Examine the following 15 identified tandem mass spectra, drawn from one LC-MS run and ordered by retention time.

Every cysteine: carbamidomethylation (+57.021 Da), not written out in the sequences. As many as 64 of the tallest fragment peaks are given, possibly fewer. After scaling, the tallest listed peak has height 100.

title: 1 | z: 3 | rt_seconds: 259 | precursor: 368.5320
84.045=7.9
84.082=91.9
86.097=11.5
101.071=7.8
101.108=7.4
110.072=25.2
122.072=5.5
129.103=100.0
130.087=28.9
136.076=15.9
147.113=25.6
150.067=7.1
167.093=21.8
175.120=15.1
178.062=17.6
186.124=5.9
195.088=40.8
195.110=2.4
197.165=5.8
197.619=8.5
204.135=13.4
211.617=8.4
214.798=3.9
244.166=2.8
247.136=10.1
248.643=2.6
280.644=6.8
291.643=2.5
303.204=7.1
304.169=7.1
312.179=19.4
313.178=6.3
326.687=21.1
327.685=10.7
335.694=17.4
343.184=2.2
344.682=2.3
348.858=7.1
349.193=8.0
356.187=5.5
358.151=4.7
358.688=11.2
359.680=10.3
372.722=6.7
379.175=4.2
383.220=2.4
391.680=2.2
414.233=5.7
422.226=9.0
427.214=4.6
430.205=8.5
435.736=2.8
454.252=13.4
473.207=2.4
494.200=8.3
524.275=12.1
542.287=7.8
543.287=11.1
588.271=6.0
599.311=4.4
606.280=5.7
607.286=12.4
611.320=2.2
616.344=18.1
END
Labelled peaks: y1 = 175.120, y2 = 312.179, b3 = 422.226, b3^2+ = 211.617, b4^2+ = 247.136, immonium Q-NH3 = 84.045, immonium L/I = 86.097, immonium Q = 101.071, immonium H = 110.072
Best match: RQHAAIDHR (strong, 90%)
Calculated mass: 1102.5744 Da

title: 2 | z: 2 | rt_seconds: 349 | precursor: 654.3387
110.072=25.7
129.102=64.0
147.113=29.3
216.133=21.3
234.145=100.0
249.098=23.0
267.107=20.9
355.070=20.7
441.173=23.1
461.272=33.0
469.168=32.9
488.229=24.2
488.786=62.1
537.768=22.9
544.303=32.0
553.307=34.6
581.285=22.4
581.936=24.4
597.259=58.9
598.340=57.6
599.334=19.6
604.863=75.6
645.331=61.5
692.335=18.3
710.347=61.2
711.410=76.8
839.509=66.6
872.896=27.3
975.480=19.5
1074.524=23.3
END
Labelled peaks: y1 = 147.113, y2 = 234.145, y4 = 461.272, y5 = 598.340, y6 = 711.410, y7 = 839.509, y8^2+ = 488.786, y9^2+ = 553.307, b4 = 469.168, b5 = 597.259, b6 = 710.347, b8 = 975.480, b8^2+ = 488.229, b9 = 1074.524, b9^2+ = 537.768, b10^2+ = 581.285, y1-H2O = 129.102, y2-H2O = 216.133, y9-H2O^2+ = 544.303, b6-H2O = 692.335, a4 = 441.173, parent-H2O^2+ = 645.331, internal EH-H2O = 249.098, internal EH = 267.107, immonium H = 110.072
Best match: SDEHKIHQVSK (very strong, 99%)
Calculated mass: 1306.6630 Da

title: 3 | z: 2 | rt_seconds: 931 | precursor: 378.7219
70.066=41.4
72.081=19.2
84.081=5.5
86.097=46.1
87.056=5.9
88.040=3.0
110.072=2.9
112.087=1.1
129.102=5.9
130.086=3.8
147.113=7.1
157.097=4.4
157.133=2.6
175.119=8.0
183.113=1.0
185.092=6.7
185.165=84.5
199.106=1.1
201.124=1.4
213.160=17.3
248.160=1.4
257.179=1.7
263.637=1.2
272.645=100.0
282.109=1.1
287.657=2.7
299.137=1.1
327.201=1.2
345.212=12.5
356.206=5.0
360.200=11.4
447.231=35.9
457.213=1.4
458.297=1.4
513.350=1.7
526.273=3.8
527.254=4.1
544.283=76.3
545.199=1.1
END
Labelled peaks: y1 = 175.119, y3 = 360.200, y4 = 447.231, y5 = 544.283, y5^2+ = 272.645, b2 = 213.160, y5-H2O = 526.273, y5-NH3 = 527.254, y5-H2O^2+ = 263.637, a2 = 185.165, internal PS-CO = 157.097, internal PS = 185.092, immonium P = 70.066, immonium V = 72.081, immonium L/I = 86.097, immonium N = 87.056, immonium R-NH3 = 112.087
Best match: VIPSANR (strong, 85%)
Calculated mass: 755.4290 Da

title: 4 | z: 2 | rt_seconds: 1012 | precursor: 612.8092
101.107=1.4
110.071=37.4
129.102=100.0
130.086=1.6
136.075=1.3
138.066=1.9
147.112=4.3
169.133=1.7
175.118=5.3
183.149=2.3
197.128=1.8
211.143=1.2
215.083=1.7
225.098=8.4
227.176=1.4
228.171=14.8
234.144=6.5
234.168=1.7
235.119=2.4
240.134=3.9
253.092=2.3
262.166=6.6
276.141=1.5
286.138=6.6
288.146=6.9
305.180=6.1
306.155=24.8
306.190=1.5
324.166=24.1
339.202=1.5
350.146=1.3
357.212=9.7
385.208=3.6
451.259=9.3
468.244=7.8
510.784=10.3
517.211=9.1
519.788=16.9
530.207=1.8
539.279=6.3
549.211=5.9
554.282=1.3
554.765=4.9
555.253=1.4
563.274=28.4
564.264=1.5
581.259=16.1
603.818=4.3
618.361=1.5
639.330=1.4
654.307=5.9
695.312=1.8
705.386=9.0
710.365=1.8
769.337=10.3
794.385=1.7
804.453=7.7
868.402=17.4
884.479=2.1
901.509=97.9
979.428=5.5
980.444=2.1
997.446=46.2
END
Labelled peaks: y1 = 147.112, y2 = 234.144, y3 = 305.180, y4 = 468.244, y5 = 539.279, y6 = 654.307, y7 = 769.337, y8 = 868.402, y9 = 997.446, y10^2+ = 563.274, b2 = 228.171, b3 = 357.212, y1-H2O = 129.102, y1-NH3 = 130.086, y9-H2O = 979.428, y10-NH3^2+ = 554.765, b2-NH3 = 211.143, b3-H2O = 339.202, b5-NH3 = 554.282, immonium K = 101.107, immonium Y = 136.075
Best match: VKEVDDAYASK (very strong, 99%)
Calculated mass: 1223.6034 Da

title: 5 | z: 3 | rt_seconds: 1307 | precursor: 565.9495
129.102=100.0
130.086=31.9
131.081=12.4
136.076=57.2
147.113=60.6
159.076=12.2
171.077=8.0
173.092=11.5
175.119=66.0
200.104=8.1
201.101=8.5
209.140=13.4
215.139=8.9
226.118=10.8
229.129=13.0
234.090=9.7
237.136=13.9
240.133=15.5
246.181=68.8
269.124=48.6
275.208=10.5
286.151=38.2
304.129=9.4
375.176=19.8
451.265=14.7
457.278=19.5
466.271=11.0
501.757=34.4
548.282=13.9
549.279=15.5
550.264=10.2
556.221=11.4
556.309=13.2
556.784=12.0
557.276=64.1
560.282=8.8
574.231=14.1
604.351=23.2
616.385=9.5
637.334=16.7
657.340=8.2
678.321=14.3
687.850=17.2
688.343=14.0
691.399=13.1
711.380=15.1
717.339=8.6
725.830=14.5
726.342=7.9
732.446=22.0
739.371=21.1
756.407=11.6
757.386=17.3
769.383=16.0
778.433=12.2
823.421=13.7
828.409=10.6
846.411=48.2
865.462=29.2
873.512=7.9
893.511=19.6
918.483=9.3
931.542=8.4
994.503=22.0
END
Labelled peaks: y1 = 147.113, y2 = 246.181, y7 = 823.421, y11^2+ = 637.334, y12^2+ = 687.850, y13^2+ = 769.383, b2 = 159.076, b13^2+ = 725.830, y1-H2O = 129.102, y1-NH3 = 130.086, b3-H2O = 304.129, a2 = 131.081, parent-NH3^3+ = 560.282, immonium Y = 136.076
Best match: GTYTHQGKGELYDVK (strong, 90%)
Calculated mass: 1694.8264 Da
Likely interfering peptide: CTQTTIESSSSLEKK (3+, m/z 566.95): y2 = 275.208, y6 = 691.399, y7 = 778.433, y8 = 865.462, y9 = 994.503

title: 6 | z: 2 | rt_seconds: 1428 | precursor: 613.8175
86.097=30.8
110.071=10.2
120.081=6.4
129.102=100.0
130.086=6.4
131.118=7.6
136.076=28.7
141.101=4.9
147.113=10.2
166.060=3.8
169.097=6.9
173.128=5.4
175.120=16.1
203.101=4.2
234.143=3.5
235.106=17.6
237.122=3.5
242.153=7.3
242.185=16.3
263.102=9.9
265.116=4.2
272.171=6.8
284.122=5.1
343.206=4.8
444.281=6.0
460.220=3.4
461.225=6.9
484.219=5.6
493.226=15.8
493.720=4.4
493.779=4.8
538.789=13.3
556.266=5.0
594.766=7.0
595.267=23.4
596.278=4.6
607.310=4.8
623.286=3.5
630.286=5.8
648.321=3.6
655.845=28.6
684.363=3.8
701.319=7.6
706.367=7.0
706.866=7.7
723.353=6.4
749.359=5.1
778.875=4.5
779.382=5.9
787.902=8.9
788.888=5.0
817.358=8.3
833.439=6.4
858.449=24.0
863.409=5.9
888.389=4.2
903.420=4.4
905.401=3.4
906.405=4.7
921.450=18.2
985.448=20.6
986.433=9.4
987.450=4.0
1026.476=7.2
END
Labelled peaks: y1 = 147.113, y7 = 817.358, y8 = 888.389, y9 = 985.448, y9^2+ = 493.226, b2 = 242.185, y1-H2O = 129.102, y1-NH3 = 130.086, y9-CH4SO = 921.450, y9-CH4SO^2+ = 461.225, y9-H2O^2+ = 484.219, b8-H2O = 858.449, immonium L/I = 86.097, immonium F = 120.081
Best match: LKPATAFM[Oxidation]M[Oxidation]GK (strong, 90%)
Calculated mass: 1225.6199 Da

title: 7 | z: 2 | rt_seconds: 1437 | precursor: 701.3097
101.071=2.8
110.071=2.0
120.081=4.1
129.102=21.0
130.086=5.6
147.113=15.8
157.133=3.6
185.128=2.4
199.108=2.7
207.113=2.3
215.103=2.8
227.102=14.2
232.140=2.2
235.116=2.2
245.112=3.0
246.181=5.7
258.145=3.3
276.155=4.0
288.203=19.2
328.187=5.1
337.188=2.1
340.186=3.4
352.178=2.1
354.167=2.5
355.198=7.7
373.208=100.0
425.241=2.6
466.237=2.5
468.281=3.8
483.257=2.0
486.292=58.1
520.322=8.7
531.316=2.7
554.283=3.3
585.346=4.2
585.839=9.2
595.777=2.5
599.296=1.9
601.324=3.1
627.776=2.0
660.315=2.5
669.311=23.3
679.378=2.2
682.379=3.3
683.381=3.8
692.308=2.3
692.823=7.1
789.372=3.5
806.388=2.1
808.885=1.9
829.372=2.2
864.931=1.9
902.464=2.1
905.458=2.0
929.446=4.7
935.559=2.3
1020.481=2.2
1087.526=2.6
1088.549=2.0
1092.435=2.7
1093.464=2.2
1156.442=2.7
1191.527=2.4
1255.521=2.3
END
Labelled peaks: y1 = 147.113, y2 = 246.181, y6 = 806.388, y7 = 905.458, y8 = 1020.481, y10^2+ = 627.776, b9 = 1156.442, b10 = 1255.521, y1-H2O = 129.102, y1-NH3 = 130.086, y10-CH4SO^2+ = 595.777, a2 = 207.113, parent-CH4SO^2+ = 669.311, parent-H2O^2+ = 692.308, immonium F = 120.081
Best match: FSM[Oxidation]DVCRDEVK (strong, 90%)
Calculated mass: 1400.6064 Da

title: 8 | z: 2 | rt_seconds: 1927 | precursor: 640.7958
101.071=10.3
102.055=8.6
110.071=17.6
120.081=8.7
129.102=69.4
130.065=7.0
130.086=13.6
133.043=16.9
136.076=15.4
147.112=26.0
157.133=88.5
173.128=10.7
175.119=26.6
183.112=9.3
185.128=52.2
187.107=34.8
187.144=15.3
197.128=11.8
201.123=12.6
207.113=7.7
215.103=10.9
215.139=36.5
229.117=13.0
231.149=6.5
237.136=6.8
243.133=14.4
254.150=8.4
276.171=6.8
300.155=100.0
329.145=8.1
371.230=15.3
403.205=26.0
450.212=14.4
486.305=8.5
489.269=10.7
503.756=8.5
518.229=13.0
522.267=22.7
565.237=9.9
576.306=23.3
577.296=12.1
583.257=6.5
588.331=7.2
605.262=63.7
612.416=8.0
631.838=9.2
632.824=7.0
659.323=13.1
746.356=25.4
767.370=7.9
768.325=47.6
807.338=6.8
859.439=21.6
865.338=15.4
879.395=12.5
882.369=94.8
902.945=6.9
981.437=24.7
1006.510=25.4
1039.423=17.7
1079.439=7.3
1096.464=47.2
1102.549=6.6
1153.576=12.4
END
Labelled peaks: y1 = 175.119, y3 = 403.205, y4 = 518.229, y5 = 605.262, y6 = 768.325, y7 = 882.369, y8 = 981.437, y9 = 1096.464, b2 = 185.128, b3 = 300.155, y7-NH3 = 865.338, y9-NH3 = 1079.439, a2 = 157.133, internal DV-CO = 187.107, internal LD-CO = 201.123, internal DV = 215.103, internal LD = 229.117, internal DVN = 329.145, immonium Y = 136.076
Best match: ALDVNYSDNNR (very strong, 99%)
Calculated mass: 1279.5793 Da

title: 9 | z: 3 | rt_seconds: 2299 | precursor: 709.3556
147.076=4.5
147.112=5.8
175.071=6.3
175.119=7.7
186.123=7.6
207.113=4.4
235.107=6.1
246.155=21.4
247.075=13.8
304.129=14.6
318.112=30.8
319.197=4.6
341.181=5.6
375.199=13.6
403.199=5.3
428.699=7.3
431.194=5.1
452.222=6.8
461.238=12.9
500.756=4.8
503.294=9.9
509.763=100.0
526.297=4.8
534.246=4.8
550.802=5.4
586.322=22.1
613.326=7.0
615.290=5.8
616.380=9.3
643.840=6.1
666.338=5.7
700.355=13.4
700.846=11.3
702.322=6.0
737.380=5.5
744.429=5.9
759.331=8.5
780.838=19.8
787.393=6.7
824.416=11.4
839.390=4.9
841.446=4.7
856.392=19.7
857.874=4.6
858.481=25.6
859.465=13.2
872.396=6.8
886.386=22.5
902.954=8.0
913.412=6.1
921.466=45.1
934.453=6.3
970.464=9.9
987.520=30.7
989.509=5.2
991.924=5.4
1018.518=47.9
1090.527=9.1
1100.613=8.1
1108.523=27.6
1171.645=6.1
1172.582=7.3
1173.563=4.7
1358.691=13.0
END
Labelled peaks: y1 = 147.112, y3 = 319.197, y6 = 666.338, y7 = 737.380, y8 = 824.416, y9 = 921.466, y9^2+ = 461.238, y10 = 1018.518, y10^2+ = 509.763, y14 = 1358.691, y19^2+ = 902.954, b2 = 175.071, b12 = 1108.523, y10-H2O^2+ = 500.756, y12-H2O = 1172.582, b3-H2O = 304.129, a2 = 147.076, internal GK = 186.123, internal SF-CO = 207.113, internal SF = 235.107, internal PATA = 341.181, internal PSAF = 403.199
Best match: SSFSSSGKPATAPPSAFAETAK (strong, 90%)
Calculated mass: 2125.0328 Da

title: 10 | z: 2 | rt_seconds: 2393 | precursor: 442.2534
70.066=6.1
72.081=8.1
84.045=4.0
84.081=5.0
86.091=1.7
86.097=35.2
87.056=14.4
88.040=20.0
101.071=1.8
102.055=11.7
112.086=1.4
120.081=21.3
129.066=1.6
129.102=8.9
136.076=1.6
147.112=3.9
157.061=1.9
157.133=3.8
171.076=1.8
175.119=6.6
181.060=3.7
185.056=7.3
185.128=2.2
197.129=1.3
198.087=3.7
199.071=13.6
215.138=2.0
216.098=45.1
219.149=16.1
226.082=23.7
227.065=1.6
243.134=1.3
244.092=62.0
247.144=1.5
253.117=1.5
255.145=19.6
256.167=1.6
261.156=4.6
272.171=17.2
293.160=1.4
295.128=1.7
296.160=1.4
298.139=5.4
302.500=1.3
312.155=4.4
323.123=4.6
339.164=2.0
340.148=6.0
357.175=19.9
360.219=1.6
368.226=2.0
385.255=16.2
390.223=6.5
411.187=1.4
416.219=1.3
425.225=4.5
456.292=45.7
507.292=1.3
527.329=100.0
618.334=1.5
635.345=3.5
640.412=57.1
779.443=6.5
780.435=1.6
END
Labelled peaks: y1 = 175.119, y2 = 272.171, y3 = 385.255, y4 = 456.292, y5 = 527.329, y6 = 640.412, b2 = 244.092, b3 = 357.175, y2-NH3 = 255.145, y3-NH3 = 368.226, b2-H2O = 226.082, b2-NH3 = 227.065, b3-H2O = 339.164, b3-NH3 = 340.148, b4-NH3 = 411.187, a1 = 87.056, a2 = 216.098, internal LA-CO = 157.133, internal LA = 185.128, internal EL-CO = 215.138, internal EL = 243.134, internal LAA = 256.167, immonium P = 70.066, immonium E-H2O = 84.045, immonium L/I = 86.097, immonium E = 102.055, immonium R-NH3 = 112.086
Best match: NELAALPR (very strong, 99%)
Calculated mass: 882.4923 Da

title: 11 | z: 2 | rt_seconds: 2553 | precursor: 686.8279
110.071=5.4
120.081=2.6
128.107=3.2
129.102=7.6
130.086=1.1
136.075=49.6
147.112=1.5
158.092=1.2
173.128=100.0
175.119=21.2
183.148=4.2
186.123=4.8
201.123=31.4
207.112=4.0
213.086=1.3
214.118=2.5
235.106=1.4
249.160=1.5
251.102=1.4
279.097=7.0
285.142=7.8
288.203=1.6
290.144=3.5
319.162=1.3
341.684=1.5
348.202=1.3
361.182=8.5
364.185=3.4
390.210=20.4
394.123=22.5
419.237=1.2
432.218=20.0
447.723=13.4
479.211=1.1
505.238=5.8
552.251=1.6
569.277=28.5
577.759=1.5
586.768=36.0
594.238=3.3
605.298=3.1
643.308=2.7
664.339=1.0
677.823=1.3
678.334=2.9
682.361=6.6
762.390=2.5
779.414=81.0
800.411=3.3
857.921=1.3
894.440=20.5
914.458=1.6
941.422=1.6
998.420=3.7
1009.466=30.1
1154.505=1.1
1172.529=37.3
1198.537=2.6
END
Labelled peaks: y1 = 175.119, y2 = 290.144, y3 = 361.182, y4 = 432.218, y5 = 569.277, y6 = 682.361, y6^2+ = 341.684, y7 = 779.414, y7^2+ = 390.210, y8 = 894.440, y8^2+ = 447.723, y9 = 1009.466, y9^2+ = 505.238, y10 = 1172.529, y10^2+ = 586.768, y11^2+ = 643.308, b2 = 201.123, b3 = 364.185, b4 = 479.211, b5 = 594.238, b11 = 1198.537, y1-NH3 = 158.092, y5-NH3 = 552.251, y7-NH3 = 762.390, y10-H2O^2+ = 577.759, a2 = 173.128, parent-H2O^2+ = 677.823, internal DP = 213.086, internal YD-CO = 251.102, internal YD = 279.097, internal PIH = 348.202, internal YDD = 394.123, internal PIHA = 419.237, internal PIHAAD = 605.298, immonium H = 110.071, immonium Y = 136.075
Best match: SIYDDPIHAADR (very strong, 99%)
Calculated mass: 1371.6419 Da

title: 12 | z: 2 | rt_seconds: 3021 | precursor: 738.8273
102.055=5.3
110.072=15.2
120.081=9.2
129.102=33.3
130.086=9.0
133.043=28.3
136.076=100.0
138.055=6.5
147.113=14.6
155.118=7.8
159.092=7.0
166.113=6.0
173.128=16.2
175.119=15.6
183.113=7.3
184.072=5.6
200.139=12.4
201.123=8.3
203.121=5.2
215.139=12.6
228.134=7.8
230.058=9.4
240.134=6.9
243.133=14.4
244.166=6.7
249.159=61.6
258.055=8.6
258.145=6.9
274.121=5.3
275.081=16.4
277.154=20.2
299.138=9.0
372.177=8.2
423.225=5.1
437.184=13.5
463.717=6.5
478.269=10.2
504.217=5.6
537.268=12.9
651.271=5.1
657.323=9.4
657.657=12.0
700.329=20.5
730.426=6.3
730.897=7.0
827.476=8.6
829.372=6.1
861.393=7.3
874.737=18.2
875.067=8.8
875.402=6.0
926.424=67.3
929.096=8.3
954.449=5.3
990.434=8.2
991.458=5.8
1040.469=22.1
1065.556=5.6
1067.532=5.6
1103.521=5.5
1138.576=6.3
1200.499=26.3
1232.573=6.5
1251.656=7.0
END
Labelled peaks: y1 = 147.113, y3 = 423.225, y4 = 537.268, y5 = 700.329, y6 = 829.372, y7 = 926.424, y7^2+ = 463.717, y8 = 1040.469, y9 = 1200.499, b2 = 277.154, b3 = 437.184, y1-H2O = 129.102, y1-NH3 = 130.086, y2-H2O = 258.145, a2 = 249.159, internal LC = 274.121, internal CN = 275.081, immonium E = 102.055, immonium F = 120.081, immonium C(cam) = 133.043, immonium Y = 136.076
Best match: YLCNPEYNFEK (very strong, 99%)
Calculated mass: 1475.6391 Da
Likely interfering peptide: IEELEEEVEAER (2+, m/z 737.85): y1 = 175.119, b2 = 243.133, b3 = 372.177, y7 = 861.393, y8 = 990.434, y9 = 1103.521

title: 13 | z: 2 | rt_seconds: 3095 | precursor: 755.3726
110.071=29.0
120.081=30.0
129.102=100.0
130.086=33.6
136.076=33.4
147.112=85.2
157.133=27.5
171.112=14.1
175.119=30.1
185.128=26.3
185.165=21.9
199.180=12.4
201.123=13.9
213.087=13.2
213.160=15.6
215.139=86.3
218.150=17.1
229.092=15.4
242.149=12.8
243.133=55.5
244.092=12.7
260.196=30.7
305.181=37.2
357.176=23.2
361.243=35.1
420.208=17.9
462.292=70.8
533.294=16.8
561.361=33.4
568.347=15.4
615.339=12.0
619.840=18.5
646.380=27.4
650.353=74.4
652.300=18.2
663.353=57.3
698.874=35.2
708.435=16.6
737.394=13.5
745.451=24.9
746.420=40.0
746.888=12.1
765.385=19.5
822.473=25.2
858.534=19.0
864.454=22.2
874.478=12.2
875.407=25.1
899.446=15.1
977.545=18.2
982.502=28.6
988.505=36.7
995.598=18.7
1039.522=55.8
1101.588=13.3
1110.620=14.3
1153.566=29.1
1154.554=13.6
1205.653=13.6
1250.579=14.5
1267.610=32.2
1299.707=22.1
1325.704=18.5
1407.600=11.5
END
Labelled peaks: y1 = 147.112, y2 = 260.196, y3 = 361.243, y4 = 462.292, y5 = 561.361, y6 = 708.435, y7 = 822.473, y8 = 982.502, y9 = 1039.522, y10 = 1153.566, y11 = 1267.610, b2 = 243.133, b3 = 357.176, y1-H2O = 129.102, y1-NH3 = 130.086, y11-NH3 = 1250.579, a2 = 215.139, immonium F = 120.081
Best match: LENNGCNFVTTLK (very strong, 99%)
Calculated mass: 1508.7293 Da
Likely interfering peptide: IASGADHLVLLDSAK (2+, m/z 755.42): b2 = 185.128, y2 = 218.150, y3 = 305.181, y4 = 420.208, y5 = 533.294, y6 = 646.380, b7 = 652.300, b8 = 765.385, y8 = 858.534, b9 = 864.454, b10 = 977.545, y10 = 1110.620, b12 = 1205.653, y13 = 1325.704

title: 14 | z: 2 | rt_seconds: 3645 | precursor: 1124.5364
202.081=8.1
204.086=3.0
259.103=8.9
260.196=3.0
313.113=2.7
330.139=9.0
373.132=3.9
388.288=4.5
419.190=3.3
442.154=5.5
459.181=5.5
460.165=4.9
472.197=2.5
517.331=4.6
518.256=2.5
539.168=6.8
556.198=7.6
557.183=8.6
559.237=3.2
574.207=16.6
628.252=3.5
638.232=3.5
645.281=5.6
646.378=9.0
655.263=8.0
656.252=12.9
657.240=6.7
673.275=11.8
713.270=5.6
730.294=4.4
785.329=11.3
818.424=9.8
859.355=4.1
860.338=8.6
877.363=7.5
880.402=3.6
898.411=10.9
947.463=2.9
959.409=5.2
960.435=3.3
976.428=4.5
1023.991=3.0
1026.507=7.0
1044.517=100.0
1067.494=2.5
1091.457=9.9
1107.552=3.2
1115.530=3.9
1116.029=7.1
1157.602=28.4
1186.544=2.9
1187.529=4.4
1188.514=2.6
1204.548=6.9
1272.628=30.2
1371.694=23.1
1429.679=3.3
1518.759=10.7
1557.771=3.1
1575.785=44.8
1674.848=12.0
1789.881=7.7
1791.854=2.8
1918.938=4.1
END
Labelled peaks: y2 = 260.196, y3 = 388.288, y4 = 517.331, y5 = 646.378, y7 = 818.424, y8 = 947.463, y9 = 1044.517, y10 = 1157.602, y11 = 1272.628, y12 = 1371.694, y13 = 1518.759, y14 = 1575.785, y15 = 1674.848, y16 = 1789.881, y17 = 1918.938, y19^2+ = 1023.991, b2 = 202.081, b3 = 259.103, b4 = 330.139, b5 = 459.181, b6 = 574.207, b7 = 673.275, b8 = 730.294, b9 = 877.363, b10 = 976.428, b11 = 1091.457, b12 = 1204.548, y9-H2O = 1026.507, y14-H2O = 1557.771, b4-NH3 = 313.113, b5-NH3 = 442.154, b6-H2O = 556.198, b6-NH3 = 557.183, b7-H2O = 655.263, b7-NH3 = 656.252, b8-NH3 = 713.270, b9-H2O = 859.355, b9-NH3 = 860.338, b10-NH3 = 959.409, b12-H2O = 1186.544, b12-NH3 = 1187.529, a7 = 645.281, parent-H2O^2+ = 1115.530, internal GAED = 373.132, internal DVGF = 419.190, parent-H2O^2+ isotope = 1116.029
Best match: NSGAEDVGFVDIPEGDEEKLK (very strong, 99%)
Calculated mass: 2247.0543 Da

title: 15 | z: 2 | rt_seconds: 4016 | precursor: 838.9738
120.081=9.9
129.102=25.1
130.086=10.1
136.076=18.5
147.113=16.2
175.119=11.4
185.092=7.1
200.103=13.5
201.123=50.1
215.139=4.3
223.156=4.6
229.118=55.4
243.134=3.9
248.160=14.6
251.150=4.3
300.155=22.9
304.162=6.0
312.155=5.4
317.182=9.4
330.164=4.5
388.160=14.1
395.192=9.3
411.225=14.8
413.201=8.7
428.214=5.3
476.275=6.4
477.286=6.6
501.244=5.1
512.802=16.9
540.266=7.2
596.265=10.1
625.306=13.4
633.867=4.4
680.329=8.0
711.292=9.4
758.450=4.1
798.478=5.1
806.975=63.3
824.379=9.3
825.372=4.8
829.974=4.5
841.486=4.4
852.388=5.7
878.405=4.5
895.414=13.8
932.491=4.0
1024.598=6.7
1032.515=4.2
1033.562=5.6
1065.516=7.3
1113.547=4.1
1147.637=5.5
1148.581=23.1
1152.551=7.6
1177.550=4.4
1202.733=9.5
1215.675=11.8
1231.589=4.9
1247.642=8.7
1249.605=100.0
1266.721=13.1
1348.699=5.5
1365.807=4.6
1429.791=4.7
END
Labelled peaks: y1 = 147.113, y2 = 248.160, y3 = 411.225, y4 = 540.266, y10 = 1147.637, b8^2+ = 477.286, b9 = 1024.598, b9^2+ = 512.802, b11 = 1266.721, b11^2+ = 633.867, b12 = 1429.791, y1-H2O = 129.102, y1-NH3 = 130.086, y9-NH3 = 1033.562, b11-CH4SO = 1202.733, parent-CH4SO^2+ = 806.975, parent-H2O^2+ = 829.974, immonium Y = 136.076
Best match: IM[Oxidation]IRPLVNALEYTK (very strong, 99%)
Calculated mass: 1675.9331 Da

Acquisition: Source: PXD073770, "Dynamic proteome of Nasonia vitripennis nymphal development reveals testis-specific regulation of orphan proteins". Biological source: Nasonia vitripennis. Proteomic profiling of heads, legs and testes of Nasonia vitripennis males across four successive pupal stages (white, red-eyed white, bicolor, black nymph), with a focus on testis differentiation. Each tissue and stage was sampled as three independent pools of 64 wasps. The peptides come from proteins digested with trypsin. The instrument was Q Exactive HF.